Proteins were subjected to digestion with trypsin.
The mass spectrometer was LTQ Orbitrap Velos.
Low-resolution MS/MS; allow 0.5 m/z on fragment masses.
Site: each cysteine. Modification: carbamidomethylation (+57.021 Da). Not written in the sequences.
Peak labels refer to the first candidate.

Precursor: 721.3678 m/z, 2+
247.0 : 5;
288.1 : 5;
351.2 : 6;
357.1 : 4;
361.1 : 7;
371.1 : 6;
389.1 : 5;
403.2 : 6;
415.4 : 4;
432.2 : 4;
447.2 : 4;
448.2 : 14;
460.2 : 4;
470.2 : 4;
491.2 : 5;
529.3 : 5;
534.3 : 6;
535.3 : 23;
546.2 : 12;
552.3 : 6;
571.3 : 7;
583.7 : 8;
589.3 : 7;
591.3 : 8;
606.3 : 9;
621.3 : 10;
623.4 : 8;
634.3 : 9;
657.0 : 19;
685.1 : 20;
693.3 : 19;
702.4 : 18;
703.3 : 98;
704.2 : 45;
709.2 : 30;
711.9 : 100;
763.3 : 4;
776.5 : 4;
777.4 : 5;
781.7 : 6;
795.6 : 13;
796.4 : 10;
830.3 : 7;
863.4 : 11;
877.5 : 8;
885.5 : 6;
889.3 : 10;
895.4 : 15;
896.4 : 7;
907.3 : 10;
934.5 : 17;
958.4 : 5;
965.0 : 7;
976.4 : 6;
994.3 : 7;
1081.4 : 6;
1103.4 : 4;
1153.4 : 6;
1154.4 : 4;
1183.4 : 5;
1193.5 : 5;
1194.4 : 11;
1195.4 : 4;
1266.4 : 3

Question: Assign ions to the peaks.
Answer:
351.2 → y3
448.2 → y4
535.3 → y5
634.3 → y6
863.4 → y8
432.2 → y8++
934.5 → y9
621.3 → y11++
361.1 → b3
907.3 → b8
994.3 → b9
889.3 → b8-H2O
976.4 → b9-H2O
711.9 → parent-H2O++

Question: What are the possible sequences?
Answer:
1. LSCFAQTVSPAEK[Label:2H(4)] (0.99)

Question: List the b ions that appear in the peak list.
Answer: b3, b8 and b9.

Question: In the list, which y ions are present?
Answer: y3, y4, y5, y6, y8, y9 and y11.

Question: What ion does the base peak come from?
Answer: The annotation at m/z 711.9 is parent-H2O++, which stands for the whole peptide after loss of water.

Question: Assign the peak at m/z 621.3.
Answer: m/z 621.3 is labelled y11++, which refers to the last 11 residues (CFAQTVSPAEK), charge 2+.